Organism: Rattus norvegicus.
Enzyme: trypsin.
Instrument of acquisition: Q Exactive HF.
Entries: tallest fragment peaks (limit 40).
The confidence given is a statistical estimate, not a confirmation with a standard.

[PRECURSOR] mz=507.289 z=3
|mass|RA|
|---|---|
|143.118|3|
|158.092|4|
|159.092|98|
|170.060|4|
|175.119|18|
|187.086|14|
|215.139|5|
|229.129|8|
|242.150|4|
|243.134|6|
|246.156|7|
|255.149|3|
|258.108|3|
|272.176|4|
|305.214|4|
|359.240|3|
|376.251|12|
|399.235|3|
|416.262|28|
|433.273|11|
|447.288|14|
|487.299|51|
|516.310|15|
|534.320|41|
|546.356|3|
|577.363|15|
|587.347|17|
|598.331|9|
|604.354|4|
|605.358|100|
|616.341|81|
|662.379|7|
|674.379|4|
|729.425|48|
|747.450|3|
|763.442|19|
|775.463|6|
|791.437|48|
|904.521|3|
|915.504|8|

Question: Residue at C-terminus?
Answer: R, arginine.

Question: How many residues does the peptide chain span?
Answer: Residues: 12.

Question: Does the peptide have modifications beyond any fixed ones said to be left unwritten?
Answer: Yes, a TMTpro tag on the N-terminus.

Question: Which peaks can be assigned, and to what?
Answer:
y1	175.119
y2	246.156
y3	359.240
y4	416.262
y5	487.299
y6	616.341
y7	729.425
y8	915.504
b1	376.251
b2	447.288
b3	534.320
b4	605.358
b5	791.437
b6	904.521
y1-NH3	158.092
y2-NH3	229.129
y4-NH3	399.235
y6-H2O	598.331
b3-H2O	516.310
b4-H2O	587.347
a4	577.363
a5	763.442
int(LE-CO)	215.139
int(AGL)	242.150
int(LE)	243.134
int(EAG)	258.108
imm. W	159.092
whole tag	305.214

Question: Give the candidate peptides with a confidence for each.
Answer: (+304.21)-AASAWLEAGLAR (prob. 99%)

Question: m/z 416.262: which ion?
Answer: That peak, m/z 416.262, is y4: the last 4 residues (GLAR), charge 1+.

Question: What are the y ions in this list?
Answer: y1, y2, y3, y4, y5, y6, y7 and y8.